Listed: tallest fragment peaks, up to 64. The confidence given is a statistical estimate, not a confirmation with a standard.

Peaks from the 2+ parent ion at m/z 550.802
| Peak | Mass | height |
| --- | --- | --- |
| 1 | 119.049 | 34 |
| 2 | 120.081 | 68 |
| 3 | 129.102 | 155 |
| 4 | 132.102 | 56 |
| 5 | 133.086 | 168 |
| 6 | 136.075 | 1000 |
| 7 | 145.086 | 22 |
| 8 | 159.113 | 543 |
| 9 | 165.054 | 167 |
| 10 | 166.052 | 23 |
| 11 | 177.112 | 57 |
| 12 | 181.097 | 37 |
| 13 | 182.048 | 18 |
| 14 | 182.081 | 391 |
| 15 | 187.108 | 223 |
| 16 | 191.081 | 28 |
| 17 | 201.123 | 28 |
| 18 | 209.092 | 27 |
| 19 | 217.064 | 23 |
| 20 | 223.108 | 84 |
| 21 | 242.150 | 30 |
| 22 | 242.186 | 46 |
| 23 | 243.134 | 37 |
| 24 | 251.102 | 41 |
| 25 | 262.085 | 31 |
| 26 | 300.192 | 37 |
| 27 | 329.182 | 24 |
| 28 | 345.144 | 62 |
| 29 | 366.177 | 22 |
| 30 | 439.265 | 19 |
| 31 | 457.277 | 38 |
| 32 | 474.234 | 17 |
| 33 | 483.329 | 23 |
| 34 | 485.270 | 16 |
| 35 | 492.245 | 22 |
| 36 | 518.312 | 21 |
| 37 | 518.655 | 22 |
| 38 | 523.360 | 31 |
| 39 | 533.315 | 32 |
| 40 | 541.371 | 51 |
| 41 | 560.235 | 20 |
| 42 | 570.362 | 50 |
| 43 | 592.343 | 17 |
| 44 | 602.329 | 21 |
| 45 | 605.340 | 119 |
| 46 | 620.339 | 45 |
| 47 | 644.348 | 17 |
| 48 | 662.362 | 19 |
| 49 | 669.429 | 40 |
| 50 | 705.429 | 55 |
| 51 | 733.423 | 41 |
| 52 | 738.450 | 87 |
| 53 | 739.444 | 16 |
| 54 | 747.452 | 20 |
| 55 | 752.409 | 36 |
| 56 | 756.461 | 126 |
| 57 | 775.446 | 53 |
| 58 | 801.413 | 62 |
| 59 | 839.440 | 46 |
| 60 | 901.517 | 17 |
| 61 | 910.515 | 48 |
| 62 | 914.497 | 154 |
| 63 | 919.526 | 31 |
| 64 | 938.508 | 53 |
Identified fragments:
136.075	immonium Y
159.113	a2
182.081	y1
187.108	b2
914.497	y7
756.461	b7
738.450	b7-H2O
223.108	internal-SY-CO
345.144	y2
801.413	y6
541.371	b5
242.186	internal-IK
251.102	internal-SY
669.429	b6
457.277	internal-KIQS
300.192	b3
919.526	b8
523.360	b5-H2O
242.150	internal-IQ
329.182	internal-IQS
483.329	internal-IKIQ
492.245	internal-IQSY
560.235	y4
901.517	b8-H2O
Ranking: {"SVIKIQSYY": "secure, 99%"}
PTMs: none | Chemical formula: C52H81N11O15 | Monoisotopic mass: 1099.5914 Da | Bonds covered: 6 of 8 | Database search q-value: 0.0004 | Residues whose order the peaks leave open: S1-V2, K4-I5

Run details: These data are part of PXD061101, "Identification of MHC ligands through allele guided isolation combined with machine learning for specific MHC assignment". Sample source (organism): Homo sapiens. Sample details: strain: LP-1; material: cell line MHC class I immunopeptides; extract: 50% acetonitrile C18 elution. The samples were not digested with a protease. Mass spectrometer: Q Exactive. Fragmentation method: HCD.